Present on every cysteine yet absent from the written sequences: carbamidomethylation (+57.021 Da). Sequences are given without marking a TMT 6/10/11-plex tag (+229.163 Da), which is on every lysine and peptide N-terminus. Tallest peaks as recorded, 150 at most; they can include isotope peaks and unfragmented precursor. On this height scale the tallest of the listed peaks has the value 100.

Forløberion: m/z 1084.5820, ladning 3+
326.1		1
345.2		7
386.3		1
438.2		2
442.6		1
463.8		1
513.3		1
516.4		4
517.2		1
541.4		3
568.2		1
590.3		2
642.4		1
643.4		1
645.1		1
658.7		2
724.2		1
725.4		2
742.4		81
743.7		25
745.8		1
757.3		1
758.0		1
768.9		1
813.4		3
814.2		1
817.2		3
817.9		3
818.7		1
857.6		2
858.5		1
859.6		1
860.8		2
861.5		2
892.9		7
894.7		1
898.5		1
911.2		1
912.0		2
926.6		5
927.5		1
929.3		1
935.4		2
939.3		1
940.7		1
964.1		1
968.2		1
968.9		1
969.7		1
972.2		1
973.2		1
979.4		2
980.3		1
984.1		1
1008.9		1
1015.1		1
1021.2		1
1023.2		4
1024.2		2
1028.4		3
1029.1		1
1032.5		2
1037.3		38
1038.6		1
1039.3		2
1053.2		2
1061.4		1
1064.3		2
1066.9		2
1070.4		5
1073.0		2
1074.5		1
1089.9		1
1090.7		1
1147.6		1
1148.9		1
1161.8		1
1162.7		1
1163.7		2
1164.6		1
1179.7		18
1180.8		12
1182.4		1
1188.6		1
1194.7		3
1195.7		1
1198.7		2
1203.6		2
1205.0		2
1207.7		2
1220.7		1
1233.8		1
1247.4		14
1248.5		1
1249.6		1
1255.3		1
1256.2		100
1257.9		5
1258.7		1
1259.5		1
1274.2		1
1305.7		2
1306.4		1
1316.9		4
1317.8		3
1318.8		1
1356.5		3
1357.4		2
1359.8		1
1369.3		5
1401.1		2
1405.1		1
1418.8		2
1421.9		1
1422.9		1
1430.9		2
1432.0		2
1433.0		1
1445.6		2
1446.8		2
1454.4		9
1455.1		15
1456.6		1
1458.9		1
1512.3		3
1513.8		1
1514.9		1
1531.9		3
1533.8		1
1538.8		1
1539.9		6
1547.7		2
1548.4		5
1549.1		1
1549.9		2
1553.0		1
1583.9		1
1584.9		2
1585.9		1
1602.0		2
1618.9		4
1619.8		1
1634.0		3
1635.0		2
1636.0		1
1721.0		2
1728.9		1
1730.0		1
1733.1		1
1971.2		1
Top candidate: DPVTGNIYNINTSPKPPQDPEVLER
Posterior probability: 99%
Formula: C138[13C]8H233N35[15N]2O46
Protein: Adenylate kinase 2 (PAPYR_5183, A0ABQ8UI60)
Position in protein: 150-174
Protein's organism: Paratrimastix pyriformis
Precursor neutral mass: 3250.724 Da
What each peak is: 345.2 b1+, 516.4 y4+, 517.2 y4+ iso1, 541.4 b3+, 590.3 y10++, 742.4 y6+, 813.4 b6+, 814.2 b6+ iso1, 926.6 b7+, 927.5 b7+ iso1, 1037.3 b15++, 1179.7 y10+, 1180.8 y10+ iso1, 1203.6 b9+, 1247.4 b19-NH3++, 1316.9 b10+, 1317.8 b10+ iso1, 1356.5 y22++, 1454.4 y24++, 1531.9 b12+, 1618.9 b13+, 1619.8 b13+ iso1, 1634.0 y12+, 1635.0 y12+ iso1

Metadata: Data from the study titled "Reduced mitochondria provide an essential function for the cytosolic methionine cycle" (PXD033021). Sample source (organism): Paratrimastix pyriformis. Peptides were generated by digestion with trypsin. The mass spectrometer used was Orbitrap Fusion, with CID as the fragmentation method. Fragment m/z values are accurate only to about 0.5.